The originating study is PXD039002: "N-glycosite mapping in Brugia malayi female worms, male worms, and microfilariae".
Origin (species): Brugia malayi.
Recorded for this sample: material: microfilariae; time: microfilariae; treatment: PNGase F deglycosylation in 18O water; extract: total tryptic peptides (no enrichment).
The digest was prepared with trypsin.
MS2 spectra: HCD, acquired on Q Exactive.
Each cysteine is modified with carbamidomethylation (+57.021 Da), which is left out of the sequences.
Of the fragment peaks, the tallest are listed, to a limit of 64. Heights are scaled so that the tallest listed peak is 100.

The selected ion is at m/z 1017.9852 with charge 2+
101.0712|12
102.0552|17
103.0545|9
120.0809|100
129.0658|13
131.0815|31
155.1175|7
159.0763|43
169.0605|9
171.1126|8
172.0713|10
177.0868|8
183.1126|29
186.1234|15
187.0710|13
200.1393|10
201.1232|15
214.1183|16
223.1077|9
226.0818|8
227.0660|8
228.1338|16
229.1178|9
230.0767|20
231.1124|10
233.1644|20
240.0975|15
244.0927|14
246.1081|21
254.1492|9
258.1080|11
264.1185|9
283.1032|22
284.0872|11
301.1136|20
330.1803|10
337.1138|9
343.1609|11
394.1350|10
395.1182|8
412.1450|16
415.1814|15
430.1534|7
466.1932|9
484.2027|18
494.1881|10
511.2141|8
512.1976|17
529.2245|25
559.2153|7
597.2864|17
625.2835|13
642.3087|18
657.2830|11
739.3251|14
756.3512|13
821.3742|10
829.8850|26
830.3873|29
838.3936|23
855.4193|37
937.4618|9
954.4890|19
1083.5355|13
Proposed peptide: LGEDNINVVEGNEQFISAS - near certain
Mods: none | Precursor mass error: +0.8 ppm | Backbone bonds with an ion: 10 of 18 | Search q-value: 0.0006 | From protein: Serine protease 1 (PRSS1, P00760) | Species: Bos taurus | Neutral mass: 2033.956 Da | Specificity: one end was not made by the enzyme | Residues the ladder does not order: L1-G2, E3-D4, G11-I16, A18-S19
Marked peaks:
ion	m/z
imm(Q)	101.0712
imm(E)	102.0552
imm(F)	120.0809
y2-H2O	159.0763
GE-H2O internal	169.0605
b2	171.1126
GN internal	172.0713
y2	177.0868
IS-H2O internal	183.1126
NV-CO internal	186.1234
GE internal	187.0710
NI-CO internal	200.1393
IS internal	201.1232
NV internal	214.1183
NE-H2O internal	226.0818
NI internal	228.1338
VE internal	229.1178
DN internal	230.0767
EQ-H2O internal	240.0975
NE internal	244.0927
y3-H2O	246.1081
EQ internal	258.1080
y3	264.1185
EGN-H2O internal	283.1032
EGN internal	301.1136
DNI internal	343.1609
b4	415.1814
EGNE internal	430.1534
b5-H2O	511.2141
b5-NH3	512.1976
b5	529.2245
b6-NH3	625.2835
b6	642.3087
b7-NH3	739.3251
b7	756.3512
b8-NH3	838.3936
b8	855.4193
b9-NH3	937.4618
b9	954.4890
b10	1083.5355